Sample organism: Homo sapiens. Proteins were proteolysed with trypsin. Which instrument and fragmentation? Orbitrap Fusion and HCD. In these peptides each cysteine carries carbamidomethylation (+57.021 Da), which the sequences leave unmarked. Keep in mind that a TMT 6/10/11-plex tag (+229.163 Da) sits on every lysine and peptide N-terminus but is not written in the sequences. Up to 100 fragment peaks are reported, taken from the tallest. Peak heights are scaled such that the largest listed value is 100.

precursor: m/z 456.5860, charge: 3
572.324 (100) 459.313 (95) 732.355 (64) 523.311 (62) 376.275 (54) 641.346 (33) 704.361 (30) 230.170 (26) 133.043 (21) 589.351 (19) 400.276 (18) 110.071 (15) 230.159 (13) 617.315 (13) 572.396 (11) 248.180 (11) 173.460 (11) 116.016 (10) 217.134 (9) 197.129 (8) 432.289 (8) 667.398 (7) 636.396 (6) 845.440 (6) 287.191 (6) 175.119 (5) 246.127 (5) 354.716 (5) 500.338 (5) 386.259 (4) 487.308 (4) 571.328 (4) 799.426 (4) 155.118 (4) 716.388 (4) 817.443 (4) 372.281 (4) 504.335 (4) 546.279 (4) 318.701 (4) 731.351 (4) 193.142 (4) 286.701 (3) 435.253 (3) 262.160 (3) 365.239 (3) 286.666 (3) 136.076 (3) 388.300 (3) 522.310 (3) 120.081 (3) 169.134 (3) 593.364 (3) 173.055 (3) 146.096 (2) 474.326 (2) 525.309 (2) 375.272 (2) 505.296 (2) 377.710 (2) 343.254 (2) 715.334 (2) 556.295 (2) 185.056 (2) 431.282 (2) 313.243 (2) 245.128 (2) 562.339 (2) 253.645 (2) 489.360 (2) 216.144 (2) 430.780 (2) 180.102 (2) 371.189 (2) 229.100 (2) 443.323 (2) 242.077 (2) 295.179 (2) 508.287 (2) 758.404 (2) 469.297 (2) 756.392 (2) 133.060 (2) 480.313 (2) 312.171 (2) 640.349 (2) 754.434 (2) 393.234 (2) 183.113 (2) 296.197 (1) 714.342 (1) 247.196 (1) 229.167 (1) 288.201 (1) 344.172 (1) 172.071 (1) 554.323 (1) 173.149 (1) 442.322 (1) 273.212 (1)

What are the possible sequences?
GLGDCIM[Oxidation]K
Chance of being right: 99%

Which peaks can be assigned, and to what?
133.04 is imm. C(cam), 230.16 is y2-CH4SO(2+), 230.17 is tag ion, 253.65 is y2-NH3(2+), 262.16 is y2(2+), 286.70 is y3-CH4SO(2+), 287.19 is b1, 318.70 is y3(2+), 372.28 is a2, 376.28 is y1, 400.28 is b2, 435.25 is precursor-CH4SO(3+), 459.31 is y2-CH4SO, 523.31 is y2, 572.32 is b4, 572.40 is y3-CH4SO, 636.40 is y3, 704.36 is a5, 714.34 is b5-H2O, 732.36 is b5, 817.44 is a6, 845.44 is b6

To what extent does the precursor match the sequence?
The computed m/z is 456.5858; the error is therefore +0.5 ppm.

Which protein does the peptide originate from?
ADP/ATP translocase 4 (SLC25A31, Q9H0C2), residues 168 to 175.